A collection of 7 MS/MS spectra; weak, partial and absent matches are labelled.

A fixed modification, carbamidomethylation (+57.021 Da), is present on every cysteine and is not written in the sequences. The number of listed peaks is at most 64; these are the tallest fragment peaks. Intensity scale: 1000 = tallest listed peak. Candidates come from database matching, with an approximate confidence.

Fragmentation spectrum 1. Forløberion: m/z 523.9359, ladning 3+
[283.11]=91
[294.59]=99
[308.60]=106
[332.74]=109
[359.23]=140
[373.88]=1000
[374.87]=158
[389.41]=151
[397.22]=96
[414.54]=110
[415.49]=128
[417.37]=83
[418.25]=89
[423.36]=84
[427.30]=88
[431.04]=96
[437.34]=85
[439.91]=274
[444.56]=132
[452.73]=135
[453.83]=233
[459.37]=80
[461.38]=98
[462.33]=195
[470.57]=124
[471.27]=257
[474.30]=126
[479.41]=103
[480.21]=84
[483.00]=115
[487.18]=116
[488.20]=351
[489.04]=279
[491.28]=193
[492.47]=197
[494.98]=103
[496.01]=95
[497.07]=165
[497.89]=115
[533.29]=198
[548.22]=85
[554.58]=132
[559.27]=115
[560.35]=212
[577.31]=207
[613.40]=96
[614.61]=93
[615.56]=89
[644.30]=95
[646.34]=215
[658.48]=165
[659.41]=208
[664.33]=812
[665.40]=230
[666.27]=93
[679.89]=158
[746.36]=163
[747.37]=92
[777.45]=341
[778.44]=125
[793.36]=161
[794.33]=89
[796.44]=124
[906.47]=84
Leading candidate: R(+10.01)K(+8.01)DDMELSDLHGK(+8.01)
Probability: 99%
Mods: a heavy SILAC label on R1, a heavy SILAC label on K2 and a heavy SILAC label on K13; Calculated mass: 1568.7827 Da; Explained intensity: 34%; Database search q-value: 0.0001; Protein match: Pyruvate dehydrogenase phosphatase regulatory subunit, mitochondrial (PDPR, Q8NCN5); Protein positions: 867-879
Ion assignments:
[283.11]=91 = ?
[294.59]=99 = ?
[308.60]=106 = ?
[332.74]=109 = y6++ or b5++
[359.23]=140 = ?
[373.88]=1000 = ?
[374.87]=158 = ?
[389.41]=151 = y7++
[397.22]=96 = b6++
[414.54]=110 = ?
[415.49]=128 = ?
[417.37]=83 = ?
[418.25]=89 = b3
[423.36]=84 = ?
[427.30]=88 = ?
[431.04]=96 = ?
[437.34]=85 = ?
[439.91]=274 = ?
[444.56]=132 = ?
[452.73]=135 = ?
[453.83]=233 = ?
[459.37]=80 = ?
[461.38]=98 = ?
[462.33]=195 = y4
[470.57]=124 = ?
[471.27]=257 = ?
[474.30]=126 = ?
[479.41]=103 = ?
[480.21]=84 = ?
[483.00]=115 = ?
[487.18]=116 = ?
[488.20]=351 = b8-H2O++
[489.04]=279 = ?
[491.28]=193 = ?
[492.47]=197 = ?
[494.98]=103 = ?
[496.01]=95 = ?
[497.07]=165 = ?
[497.89]=115 = ?
[533.29]=198 = b4
[548.22]=85 = ?
[554.58]=132 = ?
[559.27]=115 = ?
[560.35]=212 = y5-NH3
[577.31]=207 = y5
[613.40]=96 = ?
[614.61]=93 = ?
[615.56]=89 = ?
[644.30]=95 = ?
[646.34]=215 = b5-H2O or y6-H2O
[658.48]=165 = ?
[659.41]=208 = ?
[664.33]=812 = y6 or b5
[665.40]=230 = ?
[666.27]=93 = ?
[679.89]=158 = b11++
[746.36]=163 = ?
[747.37]=92 = ?
[777.45]=341 = y7
[778.44]=125 = y7 isotope
[793.36]=161 = b6
[794.33]=89 = b6 isotope
[796.44]=124 = ?
[906.47]=84 = y8 or b7

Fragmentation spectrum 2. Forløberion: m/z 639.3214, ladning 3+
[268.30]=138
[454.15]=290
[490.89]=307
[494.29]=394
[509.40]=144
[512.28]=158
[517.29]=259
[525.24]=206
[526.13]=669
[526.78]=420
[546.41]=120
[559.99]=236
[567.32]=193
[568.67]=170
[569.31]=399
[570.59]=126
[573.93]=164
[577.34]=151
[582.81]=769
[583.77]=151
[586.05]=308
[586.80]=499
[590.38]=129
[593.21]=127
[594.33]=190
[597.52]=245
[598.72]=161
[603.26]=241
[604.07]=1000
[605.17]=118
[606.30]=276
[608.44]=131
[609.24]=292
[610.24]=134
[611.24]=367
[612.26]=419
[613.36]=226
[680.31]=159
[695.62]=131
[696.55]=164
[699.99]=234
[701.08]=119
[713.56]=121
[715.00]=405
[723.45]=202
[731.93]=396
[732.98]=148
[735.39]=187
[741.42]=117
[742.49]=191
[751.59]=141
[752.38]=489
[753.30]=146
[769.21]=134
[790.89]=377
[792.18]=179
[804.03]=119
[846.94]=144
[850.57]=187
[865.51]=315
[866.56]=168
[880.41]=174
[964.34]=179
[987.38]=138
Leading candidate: AGHHQTAYNALLNAGESR(+6.02)
Probability: 80%
Ion assignments:
[268.30]=138 = y2
[454.15]=290 = y4
[490.89]=307 = b9++
[494.29]=394 = ?
[509.40]=144 = ?
[512.28]=158 = ?
[517.29]=259 = ?
[525.24]=206 = y5
[526.13]=669 = b10++ or y10++
[526.78]=420 = ?
[546.41]=120 = ?
[559.99]=236 = ?
[567.32]=193 = ?
[568.67]=170 = ?
[569.31]=399 = ?
[570.59]=126 = ?
[573.93]=164 = ?
[577.34]=151 = ?
[582.81]=769 = b11++
[583.77]=151 = ?
[586.05]=308 = ?
[586.80]=499 = ?
[590.38]=129 = ?
[593.21]=127 = ?
[594.33]=190 = ?
[597.52]=245 = ?
[598.72]=161 = ?
[603.26]=241 = ?
[604.07]=1000 = ?
[605.17]=118 = ?
[606.30]=276 = ?
[608.44]=131 = ?
[609.24]=292 = ?
[610.24]=134 = ?
[611.24]=367 = ?
[612.26]=419 = ?
[613.36]=226 = ?
[680.31]=159 = ?
[695.62]=131 = ?
[696.55]=164 = b13++
[699.99]=234 = ?
[701.08]=119 = ?
[713.56]=121 = ?
[715.00]=405 = ?
[723.45]=202 = ?
[731.93]=396 = b14++
[732.98]=148 = ?
[735.39]=187 = y7-NH3
[741.42]=117 = ?
[742.49]=191 = ?
[751.59]=141 = ?
[752.38]=489 = y7
[753.30]=146 = y7 isotope
[769.21]=134 = ?
[790.89]=377 = ?
[792.18]=179 = ?
[804.03]=119 = ?
[846.94]=144 = ?
[850.57]=187 = ?
[865.51]=315 = y8
[866.56]=168 = y8 isotope
[880.41]=174 = ?
[964.34]=179 = ?
[987.38]=138 = ?

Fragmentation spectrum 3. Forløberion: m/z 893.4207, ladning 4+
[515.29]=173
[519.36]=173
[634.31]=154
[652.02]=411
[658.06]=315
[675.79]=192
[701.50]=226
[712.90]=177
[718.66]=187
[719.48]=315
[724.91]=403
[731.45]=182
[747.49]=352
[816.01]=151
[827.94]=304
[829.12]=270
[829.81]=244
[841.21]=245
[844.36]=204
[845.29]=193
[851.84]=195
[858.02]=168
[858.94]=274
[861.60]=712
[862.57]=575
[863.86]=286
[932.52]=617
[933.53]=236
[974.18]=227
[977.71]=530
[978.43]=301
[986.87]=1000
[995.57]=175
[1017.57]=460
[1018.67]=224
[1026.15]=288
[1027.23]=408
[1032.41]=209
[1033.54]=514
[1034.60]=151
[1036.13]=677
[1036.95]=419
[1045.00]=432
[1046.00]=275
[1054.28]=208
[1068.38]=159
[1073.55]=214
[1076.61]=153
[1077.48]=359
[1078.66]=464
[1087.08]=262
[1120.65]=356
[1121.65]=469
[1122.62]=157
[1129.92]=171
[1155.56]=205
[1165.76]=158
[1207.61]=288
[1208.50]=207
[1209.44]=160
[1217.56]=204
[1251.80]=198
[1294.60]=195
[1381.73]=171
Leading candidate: EQHQHSDLDSNQTHSSGTVTSSSSTANIDDLK(+8.01)K(+8.01)
Probability: 99%
Mods: a heavy SILAC label on K32 and a heavy SILAC label on K33; Calculated mass: 3569.6437 Da; Explained intensity: 35%; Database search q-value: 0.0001; Protein match: Cytoskeleton-associated protein 5 (CKAP5, Q14008); Protein positions: 1990-2022
Ion assignments:
[515.29]=173 = ?
[519.36]=173 = y4
[634.31]=154 = y5
[652.02]=411 = ?
[658.06]=315 = ?
[675.79]=192 = ?
[701.50]=226 = ?
[712.90]=177 = ?
[718.66]=187 = ?
[719.48]=315 = ?
[724.91]=403 = ?
[731.45]=182 = ?
[747.49]=352 = y6
[816.01]=151 = ?
[827.94]=304 = y24+++
[829.12]=270 = ?
[829.81]=244 = ?
[841.21]=245 = ?
[844.36]=204 = b7-H2O or y7-NH3
[845.29]=193 = ?
[851.84]=195 = ?
[858.02]=168 = ?
[858.94]=274 = ?
[861.60]=712 = y7
[862.57]=575 = ?
[863.86]=286 = ?
[932.52]=617 = y8
[933.53]=236 = y8 isotope
[974.18]=227 = ?
[977.71]=530 = ?
[978.43]=301 = ?
[986.87]=1000 = ?
[995.57]=175 = b18++
[1017.57]=460 = ?
[1018.67]=224 = ?
[1026.15]=288 = y20++
[1027.23]=408 = ?
[1032.41]=209 = ?
[1033.54]=514 = y9
[1034.60]=151 = y9 isotope
[1036.13]=677 = b19-H2O++
[1036.95]=419 = ?
[1045.00]=432 = b19++
[1046.00]=275 = ?
[1054.28]=208 = ?
[1068.38]=159 = ?
[1073.55]=214 = b9-NH3
[1076.61]=153 = y21++
[1077.48]=359 = ?
[1078.66]=464 = ?
[1087.08]=262 = ?
[1120.65]=356 = y10
[1121.65]=469 = ?
[1122.62]=157 = ?
[1129.92]=171 = ?
[1155.56]=205 = ?
[1165.76]=158 = ?
[1207.61]=288 = y11
[1208.50]=207 = y11 isotope
[1209.44]=160 = ?
[1217.56]=204 = ?
[1251.80]=198 = ?
[1294.60]=195 = y12
[1381.73]=171 = y13

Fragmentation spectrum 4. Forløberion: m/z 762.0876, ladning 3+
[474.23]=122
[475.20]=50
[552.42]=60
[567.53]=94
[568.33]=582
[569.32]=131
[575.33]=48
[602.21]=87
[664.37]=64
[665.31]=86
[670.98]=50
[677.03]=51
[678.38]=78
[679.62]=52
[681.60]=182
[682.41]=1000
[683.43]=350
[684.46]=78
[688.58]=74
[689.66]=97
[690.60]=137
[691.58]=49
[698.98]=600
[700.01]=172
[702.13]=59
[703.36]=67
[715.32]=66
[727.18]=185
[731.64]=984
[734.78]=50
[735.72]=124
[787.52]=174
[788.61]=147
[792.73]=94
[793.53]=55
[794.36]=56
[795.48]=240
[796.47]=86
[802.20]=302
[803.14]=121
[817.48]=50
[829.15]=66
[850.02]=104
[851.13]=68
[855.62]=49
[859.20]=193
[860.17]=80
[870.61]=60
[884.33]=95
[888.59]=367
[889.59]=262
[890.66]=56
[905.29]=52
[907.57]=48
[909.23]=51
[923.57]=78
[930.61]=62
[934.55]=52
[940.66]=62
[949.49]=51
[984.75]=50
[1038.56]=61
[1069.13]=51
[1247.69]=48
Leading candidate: K(+8.01)PVILEVTPGGFDQINPATNR(+10.01)
Probability: 90%
Mods: a heavy SILAC label on K1 and a heavy SILAC label on R21; Calculated mass: 2283.2342 Da; Explained intensity: 55%; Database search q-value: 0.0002; Protein match: DnaJ homolog subfamily C member 13 (DNAJC13, O75165); Protein positions: 126-146
Ion assignments:
[474.23]=122 = ?
[475.20]=50 = ?
[552.42]=60 = ?
[567.53]=94 = ?
[568.33]=582 = y5
[569.32]=131 = y5 isotope
[575.33]=48 = ?
[602.21]=87 = ?
[664.37]=64 = y6-H2O
[665.31]=86 = y6-NH3
[670.98]=50 = ?
[677.03]=51 = ?
[678.38]=78 = ?
[679.62]=52 = ?
[681.60]=182 = b13++
[682.41]=1000 = y6
[683.43]=350 = y6 isotope
[684.46]=78 = ?
[688.58]=74 = b6
[689.66]=97 = ?
[690.60]=137 = ?
[691.58]=49 = ?
[698.98]=600 = y13++
[700.01]=172 = ?
[702.13]=59 = ?
[703.36]=67 = ?
[715.32]=66 = ?
[727.18]=185 = ?
[731.64]=984 = ?
[734.78]=50 = ?
[735.72]=124 = ?
[787.52]=174 = b7
[788.61]=147 = ?
[792.73]=94 = ?
[793.53]=55 = ?
[794.36]=56 = ?
[795.48]=240 = y7
[796.47]=86 = y7 isotope
[802.20]=302 = b15++
[803.14]=121 = ?
[817.48]=50 = ?
[829.15]=66 = ?
[850.02]=104 = b16-H2O++
[851.13]=68 = ?
[855.62]=49 = ?
[859.20]=193 = b16++
[860.17]=80 = ?
[870.61]=60 = b8-H2O
[884.33]=95 = ?
[888.59]=367 = b8
[889.59]=262 = b8 isotope
[890.66]=56 = ?
[905.29]=52 = ?
[907.57]=48 = b17++
[909.23]=51 = ?
[923.57]=78 = y8
[930.61]=62 = ?
[934.55]=52 = ?
[940.66]=62 = ?
[949.49]=51 = ?
[984.75]=50 = ?
[1038.56]=61 = y9
[1069.13]=51 = ?
[1247.69]=48 = ?

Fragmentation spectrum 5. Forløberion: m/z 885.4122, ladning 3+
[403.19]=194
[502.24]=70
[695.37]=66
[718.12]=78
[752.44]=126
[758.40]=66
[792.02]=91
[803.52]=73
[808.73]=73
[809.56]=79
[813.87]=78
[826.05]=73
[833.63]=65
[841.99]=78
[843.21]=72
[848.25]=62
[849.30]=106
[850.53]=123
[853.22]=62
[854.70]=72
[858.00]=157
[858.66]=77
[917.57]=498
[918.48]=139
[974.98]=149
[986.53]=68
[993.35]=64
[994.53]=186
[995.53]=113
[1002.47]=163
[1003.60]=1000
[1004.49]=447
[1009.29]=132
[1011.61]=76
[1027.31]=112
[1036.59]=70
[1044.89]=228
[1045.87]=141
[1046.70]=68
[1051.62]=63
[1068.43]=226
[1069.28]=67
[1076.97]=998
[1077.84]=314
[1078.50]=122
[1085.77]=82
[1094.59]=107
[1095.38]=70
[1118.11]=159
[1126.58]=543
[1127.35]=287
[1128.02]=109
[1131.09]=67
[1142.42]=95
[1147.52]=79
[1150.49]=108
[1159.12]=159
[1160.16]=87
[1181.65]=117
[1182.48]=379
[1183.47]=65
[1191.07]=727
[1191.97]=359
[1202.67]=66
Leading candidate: CIEVM(+15.99)GDGCLNNEHFEELGGILK(+4.03)
Probability: 90%
Mods: oxidation on M5 and a SILAC label on K23; Calculated mass: 2653.2124 Da; Explained intensity: 41%; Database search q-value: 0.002; Protein match: Importin-5 (IPO5, O00410); Protein positions: 776-798
Ion assignments:
[403.19]=194 = b3
[502.24]=70 = b4
[695.37]=66 = y12++
[718.12]=78 = ?
[752.44]=126 = y13++
[758.40]=66 = ?
[792.02]=91 = ?
[803.52]=73 = ?
[808.73]=73 = ?
[809.56]=79 = ?
[813.87]=78 = ?
[826.05]=73 = ?
[833.63]=65 = ?
[841.99]=78 = ?
[843.21]=72 = ?
[848.25]=62 = ?
[849.30]=106 = ?
[850.53]=123 = ?
[853.22]=62 = ?
[854.70]=72 = ?
[858.00]=157 = ?
[858.66]=77 = ?
[917.57]=498 = y16++
[918.48]=139 = ?
[974.98]=149 = y17++
[986.53]=68 = ?
[993.35]=64 = ?
[994.53]=186 = y18-H2O++
[995.53]=113 = ?
[1002.47]=163 = ?
[1003.60]=1000 = y18++
[1004.49]=447 = ?
[1009.29]=132 = ?
[1011.61]=76 = ?
[1027.31]=112 = ?
[1036.59]=70 = ?
[1044.89]=228 = ?
[1045.87]=141 = ?
[1046.70]=68 = ?
[1051.62]=63 = ?
[1068.43]=226 = ?
[1069.28]=67 = ?
[1076.97]=998 = y19++
[1077.84]=314 = ?
[1078.50]=122 = ?
[1085.77]=82 = ?
[1094.59]=107 = ?
[1095.38]=70 = ?
[1118.11]=159 = ?
[1126.58]=543 = y20++
[1127.35]=287 = ?
[1128.02]=109 = ?
[1131.09]=67 = ?
[1142.42]=95 = ?
[1147.52]=79 = ?
[1150.49]=108 = ?
[1159.12]=159 = ?
[1160.16]=87 = ?
[1181.65]=117 = ?
[1182.48]=379 = ?
[1183.47]=65 = ?
[1191.07]=727 = y21++
[1191.97]=359 = ?
[1202.67]=66 = ?

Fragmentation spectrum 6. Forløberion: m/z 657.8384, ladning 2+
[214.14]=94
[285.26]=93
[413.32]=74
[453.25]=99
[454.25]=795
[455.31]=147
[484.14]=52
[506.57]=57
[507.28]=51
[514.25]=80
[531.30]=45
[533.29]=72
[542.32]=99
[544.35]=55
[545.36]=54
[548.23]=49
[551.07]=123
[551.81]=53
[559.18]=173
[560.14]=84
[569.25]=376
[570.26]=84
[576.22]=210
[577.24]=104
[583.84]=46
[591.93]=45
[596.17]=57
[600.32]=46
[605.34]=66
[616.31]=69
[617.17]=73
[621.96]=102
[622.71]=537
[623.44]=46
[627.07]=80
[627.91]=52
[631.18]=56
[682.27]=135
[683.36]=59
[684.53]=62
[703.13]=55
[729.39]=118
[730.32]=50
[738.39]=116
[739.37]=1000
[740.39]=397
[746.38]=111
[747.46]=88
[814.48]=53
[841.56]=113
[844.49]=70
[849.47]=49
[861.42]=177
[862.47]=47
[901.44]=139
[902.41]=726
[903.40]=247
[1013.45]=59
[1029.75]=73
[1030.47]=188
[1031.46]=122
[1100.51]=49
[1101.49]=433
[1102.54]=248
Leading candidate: NVAQYGLDPATR(+10.01)
Probability: 99%
Mods: a heavy SILAC label on R12; Calculated mass: 1313.6603 Da; Explained intensity: 71%; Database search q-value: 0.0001; Protein match: [F-actin]-monooxygenase MICAL1 (MICAL1, Q8TDZ2); Protein positions: 454-465
Ion assignments:
[214.14]=94 = b2
[285.26]=93 = b3
[413.32]=74 = b4
[453.25]=99 = ?
[454.25]=795 = y4
[455.31]=147 = y4 isotope
[484.14]=52 = ?
[506.57]=57 = ?
[507.28]=51 = ?
[514.25]=80 = ?
[531.30]=45 = ?
[533.29]=72 = ?
[542.32]=99 = y10-H2O++
[544.35]=55 = ?
[545.36]=54 = ?
[548.23]=49 = a5
[551.07]=123 = ?
[551.81]=53 = ?
[559.18]=173 = b5-NH3
[560.14]=84 = b5-NH3 isotope
[569.25]=376 = y5
[570.26]=84 = y5 isotope
[576.22]=210 = b5
[577.24]=104 = b5 isotope
[583.84]=46 = ?
[591.93]=45 = ?
[596.17]=57 = ?
[600.32]=46 = ?
[605.34]=66 = a6
[616.31]=69 = b6-NH3
[617.17]=73 = ?
[621.96]=102 = ?
[622.71]=537 = ?
[623.44]=46 = ?
[627.07]=80 = ?
[627.91]=52 = ?
[631.18]=56 = ?
[682.27]=135 = y6
[683.36]=59 = y6 isotope
[684.53]=62 = ?
[703.13]=55 = ?
[729.39]=118 = b7-NH3
[730.32]=50 = b7-NH3 isotope
[738.39]=116 = ?
[739.37]=1000 = y7
[740.39]=397 = y7 isotope
[746.38]=111 = b7
[747.46]=88 = ?
[814.48]=53 = ?
[841.56]=113 = ?
[844.49]=70 = b8-NH3
[849.47]=49 = ?
[861.42]=177 = b8
[862.47]=47 = b8 isotope
[901.44]=139 = ?
[902.41]=726 = y8
[903.40]=247 = y8 isotope
[1013.45]=59 = y9-NH3
[1029.75]=73 = ?
[1030.47]=188 = y9
[1031.46]=122 = y9 isotope
[1100.51]=49 = ?
[1101.49]=433 = y10
[1102.54]=248 = y10 isotope

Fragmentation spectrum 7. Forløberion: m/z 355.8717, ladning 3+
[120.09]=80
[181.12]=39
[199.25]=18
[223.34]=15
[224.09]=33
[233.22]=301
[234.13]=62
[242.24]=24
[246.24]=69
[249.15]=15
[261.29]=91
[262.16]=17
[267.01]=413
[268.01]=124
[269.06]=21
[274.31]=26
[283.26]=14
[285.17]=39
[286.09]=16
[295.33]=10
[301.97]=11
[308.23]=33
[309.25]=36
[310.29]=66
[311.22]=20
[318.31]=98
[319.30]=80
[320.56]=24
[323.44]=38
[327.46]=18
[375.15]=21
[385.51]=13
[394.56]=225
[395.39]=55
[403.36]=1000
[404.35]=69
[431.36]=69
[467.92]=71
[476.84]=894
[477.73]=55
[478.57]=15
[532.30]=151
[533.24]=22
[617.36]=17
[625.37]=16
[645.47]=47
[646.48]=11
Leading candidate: LFCLTLHR(+6.02)
Probability: 99%
Mods: a heavy SILAC label on R8; Calculated mass: 1064.5896 Da; Explained intensity: 76%; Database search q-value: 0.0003; Protein match: Stalled ribosome sensor GCN1 (GCN1, Q92616); Protein positions: 53-60
Ion assignments:
[120.09]=80 = F immonium
[181.12]=39 = y1
[199.25]=18 = ?
[223.34]=15 = ?
[224.09]=33 = ?
[233.22]=301 = a2
[234.13]=62 = ?
[242.24]=24 = ?
[246.24]=69 = ?
[249.15]=15 = ?
[261.29]=91 = b2
[262.16]=17 = ?
[267.01]=413 = y4++
[268.01]=124 = ?
[269.06]=21 = ?
[274.31]=26 = ?
[283.26]=14 = ?
[285.17]=39 = ?
[286.09]=16 = ?
[295.33]=10 = ?
[301.97]=11 = ?
[308.23]=33 = ?
[309.25]=36 = ?
[310.29]=66 = ?
[311.22]=20 = ?
[318.31]=98 = y2 or b5++
[319.30]=80 = ?
[320.56]=24 = ?
[323.44]=38 = y5++
[327.46]=18 = ?
[375.15]=21 = ?
[385.51]=13 = ?
[394.56]=225 = y6-H2O++
[395.39]=55 = ?
[403.36]=1000 = y6++
[404.35]=69 = ?
[431.36]=69 = y3
[467.92]=71 = ?
[476.84]=894 = y7++
[477.73]=55 = ?
[478.57]=15 = ?
[532.30]=151 = y4
[533.24]=22 = y4 isotope
[617.36]=17 = ?
[625.37]=16 = ?
[645.47]=47 = y5
[646.48]=11 = y5 isotope

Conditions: The sample was prepared from Homo sapiens. The sample was digested using trypsin. MS2 spectra: CID, acquired on LTQ Orbitrap Velos. Expect fragment mass errors of up to 0.5 m/z.